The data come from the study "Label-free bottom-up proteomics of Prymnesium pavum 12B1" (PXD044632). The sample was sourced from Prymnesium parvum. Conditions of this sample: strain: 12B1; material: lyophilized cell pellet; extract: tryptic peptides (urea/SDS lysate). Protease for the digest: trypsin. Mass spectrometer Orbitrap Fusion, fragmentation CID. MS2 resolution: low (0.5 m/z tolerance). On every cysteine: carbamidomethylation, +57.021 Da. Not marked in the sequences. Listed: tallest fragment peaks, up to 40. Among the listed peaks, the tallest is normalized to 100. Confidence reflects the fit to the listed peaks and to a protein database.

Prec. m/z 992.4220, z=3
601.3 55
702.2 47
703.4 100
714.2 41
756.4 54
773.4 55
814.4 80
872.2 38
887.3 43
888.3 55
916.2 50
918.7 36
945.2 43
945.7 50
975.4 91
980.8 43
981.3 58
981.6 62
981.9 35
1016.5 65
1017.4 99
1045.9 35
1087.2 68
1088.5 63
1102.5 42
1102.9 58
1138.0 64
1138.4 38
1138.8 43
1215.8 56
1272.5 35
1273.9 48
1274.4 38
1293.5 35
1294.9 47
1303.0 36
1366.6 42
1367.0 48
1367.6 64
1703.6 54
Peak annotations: 601.3 -> y6; 702.2 -> y7 +T; 773.4 -> y8 +A; 887.3 -> y9 +N; 1016.5 -> y10 +E; 1087.2 -> y11 +A; 1215.8 -> y12 +Q; 1272.5 -> y13 +G; 1294.9 -> y26^2+; 916.2 -> b9; 1703.6 -> b17; 945.2 -> b19^2+ +GQ; 980.8 -> b20^2+ +A; 1138.0 -> b23^2+ +ENA; 1273.9 -> b26^2+ +TGN; 1367.0 -> b28^2+ +GE
Peptide matches: {"EADAEAEAEGKADDETAGQAENATGNGEPK": "90%"}
Modifications: none
Chemical formula: C117H183N35O56
Matched intensity: 39%
Bonds covered: 12 of 29
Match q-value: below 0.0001
From protein: CSD domain-containing protein (AB1Y20_000256, A0AB34K7L4)
Position in protein: 96-125
Organism: Prymnesium parvum
Measured neutral mass: 2974.244 Da
Order not shown by the fragments: E1-A4, E5-E9, G10-A17, G25-N26, G27-E28, P29-K30